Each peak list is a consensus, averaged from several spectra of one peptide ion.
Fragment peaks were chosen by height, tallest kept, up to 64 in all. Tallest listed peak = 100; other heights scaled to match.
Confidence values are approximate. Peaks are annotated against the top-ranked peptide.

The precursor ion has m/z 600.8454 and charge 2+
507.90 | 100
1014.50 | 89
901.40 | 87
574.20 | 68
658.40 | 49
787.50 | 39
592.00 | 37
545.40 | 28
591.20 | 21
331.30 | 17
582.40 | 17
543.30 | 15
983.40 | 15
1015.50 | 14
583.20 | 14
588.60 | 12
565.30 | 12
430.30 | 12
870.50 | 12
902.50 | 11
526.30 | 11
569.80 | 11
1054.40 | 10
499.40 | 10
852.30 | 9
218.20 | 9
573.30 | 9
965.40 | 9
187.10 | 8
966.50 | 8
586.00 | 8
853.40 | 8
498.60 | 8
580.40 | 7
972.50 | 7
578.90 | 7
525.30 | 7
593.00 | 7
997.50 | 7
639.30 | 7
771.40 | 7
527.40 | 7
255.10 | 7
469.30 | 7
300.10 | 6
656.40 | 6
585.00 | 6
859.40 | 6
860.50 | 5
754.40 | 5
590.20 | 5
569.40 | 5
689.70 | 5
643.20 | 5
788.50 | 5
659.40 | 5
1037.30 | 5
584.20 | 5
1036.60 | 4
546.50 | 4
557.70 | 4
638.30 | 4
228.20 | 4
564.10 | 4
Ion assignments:
507.90	y9++
1014.50	y9+
901.40	y8+
658.40	y6+
787.50	y7+
592.00	precursor-H2O++
545.40	y5+
331.30	y3+
543.30	b5+
983.40	b9+
1015.50	y9+ isotope
430.30	y4+
870.50	b8+
902.50	y8+ isotope
526.30	b5-NH3+
1054.40	b10+
852.30	b8-H2O+
218.20	y2+
965.40	b9-H2O+
187.10	b2+
525.30	b5-H2O+
997.50	y9-NH3+
639.30	b6-NH3+
771.40	b7+
300.10	b3+
656.40	b6+
754.40	b7-NH3+
788.50	y7+ isotope
659.40	y6+ isotope
1036.60	b10-H2O+
546.50	y5+ isotope
638.30	b6-H2O+
Top candidate: SVINELDVIAK, firm, 99%
Chemical formula: C53H93N13O18
Theoretical neutral mass: 1199.6762 Da
Cleavages seen: 9 of 10
Protein match: Cardiolipin synthase (CMP-forming) / mitochondrial hydrolase fusion protein (crd1, O13899)
Location: 142-152
Order not shown by the fragments: S1-V2

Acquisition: The biological source of the sample is Schizosaccharomyces pombe. Fragmentation = CID. Fragment tolerance: 0.5 m/z.